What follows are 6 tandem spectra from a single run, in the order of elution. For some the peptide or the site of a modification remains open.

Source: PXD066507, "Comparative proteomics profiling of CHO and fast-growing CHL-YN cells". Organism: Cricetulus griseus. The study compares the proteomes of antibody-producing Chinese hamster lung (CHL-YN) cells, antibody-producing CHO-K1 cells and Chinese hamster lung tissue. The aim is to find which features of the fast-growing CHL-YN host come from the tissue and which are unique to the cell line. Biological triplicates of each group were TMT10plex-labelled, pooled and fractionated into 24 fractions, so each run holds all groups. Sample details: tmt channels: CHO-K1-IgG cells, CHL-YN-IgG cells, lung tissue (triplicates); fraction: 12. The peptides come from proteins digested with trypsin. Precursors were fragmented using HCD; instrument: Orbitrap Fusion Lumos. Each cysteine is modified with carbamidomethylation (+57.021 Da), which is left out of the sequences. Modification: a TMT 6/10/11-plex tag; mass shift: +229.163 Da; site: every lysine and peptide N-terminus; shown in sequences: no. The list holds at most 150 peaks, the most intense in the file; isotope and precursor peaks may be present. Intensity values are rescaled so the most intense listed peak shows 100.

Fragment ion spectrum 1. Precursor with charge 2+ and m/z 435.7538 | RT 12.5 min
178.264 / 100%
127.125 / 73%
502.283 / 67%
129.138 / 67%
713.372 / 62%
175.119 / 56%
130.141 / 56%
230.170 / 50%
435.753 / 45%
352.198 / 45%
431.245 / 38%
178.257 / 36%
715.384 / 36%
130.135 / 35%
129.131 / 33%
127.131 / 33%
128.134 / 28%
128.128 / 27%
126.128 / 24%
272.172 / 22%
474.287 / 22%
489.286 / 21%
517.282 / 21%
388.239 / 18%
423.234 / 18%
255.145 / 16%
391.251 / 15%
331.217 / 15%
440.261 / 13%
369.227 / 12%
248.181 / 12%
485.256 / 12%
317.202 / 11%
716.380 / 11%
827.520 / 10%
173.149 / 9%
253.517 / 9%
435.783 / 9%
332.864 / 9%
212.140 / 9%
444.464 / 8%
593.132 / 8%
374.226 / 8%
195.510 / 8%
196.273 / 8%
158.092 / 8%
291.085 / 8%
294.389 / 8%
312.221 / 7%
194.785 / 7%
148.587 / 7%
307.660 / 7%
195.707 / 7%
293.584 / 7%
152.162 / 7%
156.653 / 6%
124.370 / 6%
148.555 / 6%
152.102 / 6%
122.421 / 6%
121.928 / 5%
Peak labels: reporter at 126.128, reporter at 127.125, reporter at 127.131, reporter at 128.128, reporter at 128.134, reporter at 129.131, reporter at 129.138, reporter at 130.135, reporter at 130.141, y1-NH3 at 158.092, y1 at 175.119, tag ion at 230.170, y2-NH3 at 255.145, y2 at 272.172, b1 at 317.202, y3-NH3 at 352.198, y3 at 369.227, b2 at 374.226, y4-NH3 at 423.234, b3 at 431.245, prec(2+) at 435.753, y4 at 440.261, a4 at 474.287, b4 at 502.283
Best candidate: SGGAPPR
Estimated probability: 0.30
Competing matches: SGAGPPR, 0.20
The peaks leave doubt about the order of one residue pair.

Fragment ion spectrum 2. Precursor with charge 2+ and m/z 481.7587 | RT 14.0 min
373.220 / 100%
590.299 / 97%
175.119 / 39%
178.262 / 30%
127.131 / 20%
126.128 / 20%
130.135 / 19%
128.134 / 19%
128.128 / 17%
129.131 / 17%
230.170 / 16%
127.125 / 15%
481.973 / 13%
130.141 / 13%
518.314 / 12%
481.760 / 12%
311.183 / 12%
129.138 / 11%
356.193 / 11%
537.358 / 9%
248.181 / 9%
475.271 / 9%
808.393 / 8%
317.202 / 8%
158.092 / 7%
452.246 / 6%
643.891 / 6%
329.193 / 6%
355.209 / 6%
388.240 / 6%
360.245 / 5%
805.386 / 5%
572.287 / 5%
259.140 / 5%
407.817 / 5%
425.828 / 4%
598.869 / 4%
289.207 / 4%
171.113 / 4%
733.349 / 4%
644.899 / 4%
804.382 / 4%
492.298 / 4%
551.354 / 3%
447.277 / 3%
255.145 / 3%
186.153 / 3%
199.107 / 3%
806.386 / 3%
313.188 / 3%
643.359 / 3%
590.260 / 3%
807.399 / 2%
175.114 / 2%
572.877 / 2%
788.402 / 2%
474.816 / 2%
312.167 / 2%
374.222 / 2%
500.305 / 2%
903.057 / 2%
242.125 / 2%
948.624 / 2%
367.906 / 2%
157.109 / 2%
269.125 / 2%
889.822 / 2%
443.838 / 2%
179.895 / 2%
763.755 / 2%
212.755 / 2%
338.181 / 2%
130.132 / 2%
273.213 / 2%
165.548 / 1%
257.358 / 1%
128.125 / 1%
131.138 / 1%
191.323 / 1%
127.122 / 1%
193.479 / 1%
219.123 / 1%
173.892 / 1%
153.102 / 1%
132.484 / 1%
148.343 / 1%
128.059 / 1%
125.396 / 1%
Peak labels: reporter at 126.128, reporter at 127.122, reporter at 127.125, reporter at 127.131, reporter at 128.125, reporter at 128.128, reporter at 128.134, reporter at 129.131, reporter at 129.138, reporter at 130.132, reporter at 130.135, reporter at 130.141, reporter at 131.138, y1-H2O at 157.109, y1-NH3 at 158.092, internal PT-CO at 171.113, y1 at 175.119, internal PT at 199.107, tag ion at 230.170, y2-NH3 at 259.140, a1 at 289.207, b1 at 317.202, y3-H2O at 355.209, y3-NH3 at 356.193, a2 at 360.245, y3 at 373.220, y3 isotope at 374.222, b2 at 388.240, a3 at 447.277, b3 at 475.271, prec(2+) at 481.760, b4-H2O at 572.287, b4 at 590.299, b6 at 788.402
Best candidate: SASDPTR
Estimated probability: 0.50

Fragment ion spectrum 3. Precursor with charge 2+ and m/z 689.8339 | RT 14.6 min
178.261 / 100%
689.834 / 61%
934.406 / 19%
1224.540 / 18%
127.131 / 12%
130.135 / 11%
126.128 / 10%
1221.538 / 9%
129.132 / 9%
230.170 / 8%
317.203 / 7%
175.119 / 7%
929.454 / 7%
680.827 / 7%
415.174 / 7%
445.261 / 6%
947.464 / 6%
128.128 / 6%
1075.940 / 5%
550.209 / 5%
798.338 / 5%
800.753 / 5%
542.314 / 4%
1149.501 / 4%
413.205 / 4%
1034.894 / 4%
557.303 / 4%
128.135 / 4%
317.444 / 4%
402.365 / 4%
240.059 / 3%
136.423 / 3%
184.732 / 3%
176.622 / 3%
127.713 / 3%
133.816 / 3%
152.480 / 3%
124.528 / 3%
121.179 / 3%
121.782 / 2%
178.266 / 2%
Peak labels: reporter at 126.128, reporter at 127.131, reporter at 128.128, reporter at 128.135, reporter at 129.132, reporter at 130.135, y1 at 175.119, tag ion at 230.170, b1 at 317.203, y3-NH3 at 415.174, b2 at 445.261, b3 at 542.314, prec-H2O(2+) at 680.827, prec(2+) at 689.834, b8-H2O at 929.454, y9 at 934.406, b8 at 947.464
Best candidate: SQPSSGSSPCR
Estimated probability: 0.80

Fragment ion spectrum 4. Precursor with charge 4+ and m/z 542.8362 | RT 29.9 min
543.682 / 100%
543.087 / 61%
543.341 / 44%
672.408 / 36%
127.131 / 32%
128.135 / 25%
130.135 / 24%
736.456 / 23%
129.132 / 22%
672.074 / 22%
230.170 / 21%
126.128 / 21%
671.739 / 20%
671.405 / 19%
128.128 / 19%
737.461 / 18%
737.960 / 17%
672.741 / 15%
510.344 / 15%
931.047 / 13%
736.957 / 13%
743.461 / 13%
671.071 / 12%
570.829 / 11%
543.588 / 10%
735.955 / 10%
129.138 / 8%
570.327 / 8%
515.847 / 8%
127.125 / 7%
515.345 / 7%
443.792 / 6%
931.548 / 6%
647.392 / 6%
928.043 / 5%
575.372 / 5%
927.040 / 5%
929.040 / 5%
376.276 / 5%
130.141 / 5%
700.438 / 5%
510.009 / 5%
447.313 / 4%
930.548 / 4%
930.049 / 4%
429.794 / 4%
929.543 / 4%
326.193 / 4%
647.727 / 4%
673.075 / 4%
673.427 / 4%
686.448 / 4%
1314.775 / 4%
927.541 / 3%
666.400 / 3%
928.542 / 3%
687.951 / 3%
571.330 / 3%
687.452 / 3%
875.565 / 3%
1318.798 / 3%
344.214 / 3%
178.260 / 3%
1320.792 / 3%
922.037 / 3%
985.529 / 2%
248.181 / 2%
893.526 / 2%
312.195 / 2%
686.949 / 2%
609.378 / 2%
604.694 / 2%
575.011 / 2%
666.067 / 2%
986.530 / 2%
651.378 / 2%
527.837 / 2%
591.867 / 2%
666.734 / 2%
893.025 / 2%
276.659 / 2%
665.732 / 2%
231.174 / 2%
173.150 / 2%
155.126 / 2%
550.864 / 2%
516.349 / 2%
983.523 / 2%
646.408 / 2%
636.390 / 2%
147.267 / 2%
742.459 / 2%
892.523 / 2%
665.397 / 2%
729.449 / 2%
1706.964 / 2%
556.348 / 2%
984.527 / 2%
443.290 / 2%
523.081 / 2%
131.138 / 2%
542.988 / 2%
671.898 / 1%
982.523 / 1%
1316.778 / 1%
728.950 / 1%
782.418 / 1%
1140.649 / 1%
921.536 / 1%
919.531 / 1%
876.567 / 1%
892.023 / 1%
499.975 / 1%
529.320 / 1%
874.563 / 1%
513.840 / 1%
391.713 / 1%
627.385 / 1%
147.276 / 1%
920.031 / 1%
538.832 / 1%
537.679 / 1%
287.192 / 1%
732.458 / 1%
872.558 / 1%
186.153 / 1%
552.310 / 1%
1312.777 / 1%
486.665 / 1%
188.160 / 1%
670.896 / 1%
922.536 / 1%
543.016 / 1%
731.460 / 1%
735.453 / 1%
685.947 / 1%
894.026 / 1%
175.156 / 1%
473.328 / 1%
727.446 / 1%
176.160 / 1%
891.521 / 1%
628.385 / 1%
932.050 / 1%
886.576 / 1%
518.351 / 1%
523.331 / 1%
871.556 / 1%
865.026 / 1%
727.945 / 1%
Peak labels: reporter at 126.128, reporter at 127.125, reporter at 127.131, reporter at 128.128, reporter at 128.135, reporter at 129.132, reporter at 129.138, reporter at 130.135, reporter at 130.141, reporter at 131.138, tag ion at 230.170, tag ion isotope at 231.174, b1 at 287.192, b2 at 344.214, y1 at 376.276, y2 at 447.313, y5(2+) at 515.345, y5(2+) isotope at 515.847, y5(2+) 2nd isotope at 516.349, b7(2+) at 570.327, b7(2+) isotope at 570.829, b7(2+) 2nd isotope at 571.330, y3 at 575.372
Best candidate: GGPPKEDKPQAK
Estimated probability: 0.85
Monoisotopic mass: 2167.3136 Da
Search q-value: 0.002

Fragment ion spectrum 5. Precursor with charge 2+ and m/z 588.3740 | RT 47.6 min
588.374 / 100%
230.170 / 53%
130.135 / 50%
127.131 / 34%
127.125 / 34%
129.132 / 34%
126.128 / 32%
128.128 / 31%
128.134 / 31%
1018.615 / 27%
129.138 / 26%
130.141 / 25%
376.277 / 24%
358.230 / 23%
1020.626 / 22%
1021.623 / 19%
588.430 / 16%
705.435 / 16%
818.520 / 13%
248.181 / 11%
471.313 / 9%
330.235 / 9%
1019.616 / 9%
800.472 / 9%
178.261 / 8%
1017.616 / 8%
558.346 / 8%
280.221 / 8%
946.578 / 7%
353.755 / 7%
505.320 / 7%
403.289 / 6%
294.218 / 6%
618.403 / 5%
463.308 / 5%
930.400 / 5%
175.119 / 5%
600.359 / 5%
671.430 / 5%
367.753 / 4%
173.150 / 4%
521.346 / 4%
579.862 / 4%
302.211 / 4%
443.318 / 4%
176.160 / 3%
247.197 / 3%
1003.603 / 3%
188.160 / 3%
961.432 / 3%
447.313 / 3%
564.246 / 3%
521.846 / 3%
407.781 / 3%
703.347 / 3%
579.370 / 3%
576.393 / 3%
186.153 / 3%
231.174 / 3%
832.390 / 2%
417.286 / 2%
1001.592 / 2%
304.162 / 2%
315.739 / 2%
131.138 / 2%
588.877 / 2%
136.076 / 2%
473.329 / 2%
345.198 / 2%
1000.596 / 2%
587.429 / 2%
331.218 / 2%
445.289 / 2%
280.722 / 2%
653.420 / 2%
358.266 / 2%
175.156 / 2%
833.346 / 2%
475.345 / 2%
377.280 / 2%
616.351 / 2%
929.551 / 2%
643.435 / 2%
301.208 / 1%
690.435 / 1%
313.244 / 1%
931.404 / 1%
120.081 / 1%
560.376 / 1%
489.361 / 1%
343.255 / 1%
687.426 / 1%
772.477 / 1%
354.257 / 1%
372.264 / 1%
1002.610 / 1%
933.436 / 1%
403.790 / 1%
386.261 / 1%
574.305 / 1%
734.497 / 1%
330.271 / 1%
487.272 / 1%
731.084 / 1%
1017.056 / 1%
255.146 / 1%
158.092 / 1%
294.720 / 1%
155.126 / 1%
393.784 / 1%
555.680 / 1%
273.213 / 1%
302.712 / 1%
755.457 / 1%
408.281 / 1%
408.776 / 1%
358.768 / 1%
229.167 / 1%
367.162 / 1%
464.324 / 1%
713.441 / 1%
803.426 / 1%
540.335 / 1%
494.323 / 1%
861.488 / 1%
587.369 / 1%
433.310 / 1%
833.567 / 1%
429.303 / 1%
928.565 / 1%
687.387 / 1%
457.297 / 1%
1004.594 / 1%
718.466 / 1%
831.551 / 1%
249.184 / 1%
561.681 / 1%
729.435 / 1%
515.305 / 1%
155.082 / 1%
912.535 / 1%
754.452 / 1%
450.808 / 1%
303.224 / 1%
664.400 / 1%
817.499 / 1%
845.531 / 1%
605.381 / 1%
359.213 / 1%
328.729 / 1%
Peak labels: reporter at 126.128, reporter at 127.125, reporter at 127.131, reporter at 128.128, reporter at 128.134, reporter at 129.132, reporter at 129.138, reporter at 130.135, reporter at 130.141, reporter at 131.138, tag ion at 230.170, tag ion isotope at 231.174, a1 at 273.213, b1 at 301.208, a2 at 330.235, b2 at 358.230, y1-H2O at 358.266, y1 at 376.277, y1 isotope at 377.280, b3 at 487.272, y2 at 489.361, y3 at 576.393, prec-H2O(2+) at 579.370, prec-NH3(2+) at 579.862, prec(2+) at 588.374, prec(2+) isotope at 588.877, b4 at 600.359, b5 at 687.387, a6 at 772.477, b6 at 800.472, y5 at 818.520
Best candidate: AGEISLK
Estimated probability: 0.45

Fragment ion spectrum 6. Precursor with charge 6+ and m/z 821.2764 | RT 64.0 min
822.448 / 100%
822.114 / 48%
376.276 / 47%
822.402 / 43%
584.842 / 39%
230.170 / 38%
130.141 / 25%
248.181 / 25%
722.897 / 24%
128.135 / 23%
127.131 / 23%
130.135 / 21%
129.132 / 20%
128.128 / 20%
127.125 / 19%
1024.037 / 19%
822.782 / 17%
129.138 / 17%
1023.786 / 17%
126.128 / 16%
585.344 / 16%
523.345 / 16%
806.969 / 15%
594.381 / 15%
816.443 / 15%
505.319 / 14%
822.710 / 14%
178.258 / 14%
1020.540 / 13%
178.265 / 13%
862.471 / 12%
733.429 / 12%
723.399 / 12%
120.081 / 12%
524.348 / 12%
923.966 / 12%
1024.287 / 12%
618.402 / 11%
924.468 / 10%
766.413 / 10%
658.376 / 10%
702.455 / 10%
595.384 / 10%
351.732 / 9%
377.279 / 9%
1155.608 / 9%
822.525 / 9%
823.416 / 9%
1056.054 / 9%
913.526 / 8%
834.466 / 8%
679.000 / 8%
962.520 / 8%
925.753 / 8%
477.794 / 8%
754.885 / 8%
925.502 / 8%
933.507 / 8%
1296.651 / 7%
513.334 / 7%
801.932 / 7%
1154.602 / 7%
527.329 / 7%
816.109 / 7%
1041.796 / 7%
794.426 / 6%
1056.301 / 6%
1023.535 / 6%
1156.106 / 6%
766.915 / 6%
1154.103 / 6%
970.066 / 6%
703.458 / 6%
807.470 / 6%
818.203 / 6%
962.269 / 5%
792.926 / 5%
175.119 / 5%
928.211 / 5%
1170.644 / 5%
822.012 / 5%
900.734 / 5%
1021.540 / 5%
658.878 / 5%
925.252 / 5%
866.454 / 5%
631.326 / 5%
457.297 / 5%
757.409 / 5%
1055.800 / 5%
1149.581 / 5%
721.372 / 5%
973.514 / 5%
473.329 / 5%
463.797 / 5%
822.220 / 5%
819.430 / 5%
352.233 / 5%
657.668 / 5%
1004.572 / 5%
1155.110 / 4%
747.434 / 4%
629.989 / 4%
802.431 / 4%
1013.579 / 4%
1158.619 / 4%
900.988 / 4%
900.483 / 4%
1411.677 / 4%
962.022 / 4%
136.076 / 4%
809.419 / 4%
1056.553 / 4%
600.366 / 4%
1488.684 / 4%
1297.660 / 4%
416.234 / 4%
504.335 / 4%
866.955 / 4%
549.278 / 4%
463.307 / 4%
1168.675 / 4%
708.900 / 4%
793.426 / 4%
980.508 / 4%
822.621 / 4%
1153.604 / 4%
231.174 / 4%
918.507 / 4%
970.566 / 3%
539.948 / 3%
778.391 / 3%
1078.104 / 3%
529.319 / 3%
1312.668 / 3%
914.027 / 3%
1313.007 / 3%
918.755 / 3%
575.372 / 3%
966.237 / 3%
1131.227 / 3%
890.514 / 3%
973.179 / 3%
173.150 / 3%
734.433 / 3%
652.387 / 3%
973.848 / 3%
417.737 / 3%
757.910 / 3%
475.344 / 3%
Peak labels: none
Best candidate: unidentified
A peptide near this m/z would explain some peaks: KFGYVDFESAEDLEK, charge 3, m/z 822.11; its peaks: y1 at 376.276, y2 at 505.319, y3 at 618.402, y4 at 733.429, y5 at 862.471, y6 at 933.507, y7 at 1020.540, y8 at 1149.581, b6 at 1168.675, y9 at 1296.651, y10 at 1411.677